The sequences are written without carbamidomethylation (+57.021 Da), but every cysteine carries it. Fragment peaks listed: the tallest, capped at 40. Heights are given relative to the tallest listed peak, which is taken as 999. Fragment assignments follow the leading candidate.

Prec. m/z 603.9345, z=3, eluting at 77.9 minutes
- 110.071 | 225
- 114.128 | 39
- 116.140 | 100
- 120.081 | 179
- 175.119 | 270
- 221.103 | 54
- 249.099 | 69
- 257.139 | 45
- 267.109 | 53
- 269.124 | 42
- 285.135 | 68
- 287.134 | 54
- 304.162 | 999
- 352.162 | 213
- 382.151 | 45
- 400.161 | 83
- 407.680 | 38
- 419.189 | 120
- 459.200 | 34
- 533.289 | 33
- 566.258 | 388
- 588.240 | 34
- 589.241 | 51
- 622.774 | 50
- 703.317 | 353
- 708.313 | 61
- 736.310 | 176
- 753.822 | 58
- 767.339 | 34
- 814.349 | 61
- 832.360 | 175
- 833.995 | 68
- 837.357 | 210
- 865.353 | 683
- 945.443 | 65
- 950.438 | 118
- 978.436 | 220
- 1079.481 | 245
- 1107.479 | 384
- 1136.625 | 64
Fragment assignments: 175.12 -> y1, 304.16 -> y2, 419.19 -> y3, 566.26 -> y4, 703.32 -> y5, 352.16 -> y5++, 832.36 -> y6, 945.44 -> y7, 767.34 -> y12++, 736.31 -> b6, 865.35 -> b7, 978.44 -> b8, 1107.48 -> b9, 622.77 -> b10++, 753.82 -> b12++, 287.13 -> y2-NH3, 814.35 -> y6-H2O, 407.68 -> y6-H2O++, 588.24 -> b5-NH3, 708.31 -> a6, 837.36 -> a7, 950.44 -> a8, 1079.48 -> a9, 249.10 -> int EH-H2O, 257.14 -> int HF-CO, 267.11 -> int EH, 285.14 -> int HF, 400.16 -> int HFD, 110.07 -> imm H, 120.08 -> imm F
Potential peptides:
1. [Acetyl]-SFGRDMELEHFDER [99%]
Elemental formula: C77H112N22O27S; Matched intensity: 92%

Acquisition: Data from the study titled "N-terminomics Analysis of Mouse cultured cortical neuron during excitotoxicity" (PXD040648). The sample analysed here came from Mus musculus. Recorded for this sample: strain: C57BL/6; material: primary cortical neurons (embryonic, 7 days in vitro); medium: neurobasal medium with B27; extract: N-terminal peptide enrichment (TAILS); fraction: fraction 2. The protease used was trypsin. Fragmentation was carried out by HCD, with LTQ Orbitrap as the instrument.